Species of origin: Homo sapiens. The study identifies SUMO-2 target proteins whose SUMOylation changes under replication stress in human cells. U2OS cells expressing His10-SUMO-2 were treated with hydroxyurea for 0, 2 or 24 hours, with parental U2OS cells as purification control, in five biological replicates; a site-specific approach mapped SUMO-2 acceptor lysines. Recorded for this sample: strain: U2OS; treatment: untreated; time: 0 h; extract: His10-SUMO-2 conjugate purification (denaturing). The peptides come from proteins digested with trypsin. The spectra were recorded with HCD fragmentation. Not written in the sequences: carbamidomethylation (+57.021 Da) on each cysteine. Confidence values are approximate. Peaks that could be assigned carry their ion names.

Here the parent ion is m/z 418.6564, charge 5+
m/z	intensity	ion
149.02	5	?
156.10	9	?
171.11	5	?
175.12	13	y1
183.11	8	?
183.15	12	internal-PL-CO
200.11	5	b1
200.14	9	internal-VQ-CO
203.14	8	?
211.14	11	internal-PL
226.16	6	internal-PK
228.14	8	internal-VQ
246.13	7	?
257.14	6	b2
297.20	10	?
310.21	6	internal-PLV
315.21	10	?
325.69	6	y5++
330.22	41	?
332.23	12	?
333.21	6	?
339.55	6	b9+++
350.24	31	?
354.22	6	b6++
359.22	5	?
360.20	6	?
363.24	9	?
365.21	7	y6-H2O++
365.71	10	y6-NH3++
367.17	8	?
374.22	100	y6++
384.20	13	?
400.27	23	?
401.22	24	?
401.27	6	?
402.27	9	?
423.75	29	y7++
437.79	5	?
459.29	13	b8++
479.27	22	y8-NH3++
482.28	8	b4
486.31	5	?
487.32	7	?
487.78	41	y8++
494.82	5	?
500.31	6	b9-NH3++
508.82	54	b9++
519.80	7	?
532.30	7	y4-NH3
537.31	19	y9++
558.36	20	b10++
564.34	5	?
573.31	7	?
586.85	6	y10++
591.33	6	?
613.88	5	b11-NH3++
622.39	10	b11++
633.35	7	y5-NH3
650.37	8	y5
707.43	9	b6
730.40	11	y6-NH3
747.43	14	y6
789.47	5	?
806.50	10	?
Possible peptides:
1. [+43.0058]-RGPKPKPLVVQVPTFARR | near certain
PTMs: carbamylation on the N-terminus
Elemental formula: C95H161N31O22
Error: +1.1 ppm
Intensity explained: 61%
Cleavages seen: 11 of 17
Protein: E3 SUMO-protein ligase CBX4 (CBX4, O00257)
Location: 72-89
Species: Homo sapiens
Observed mass: 2088.246 Da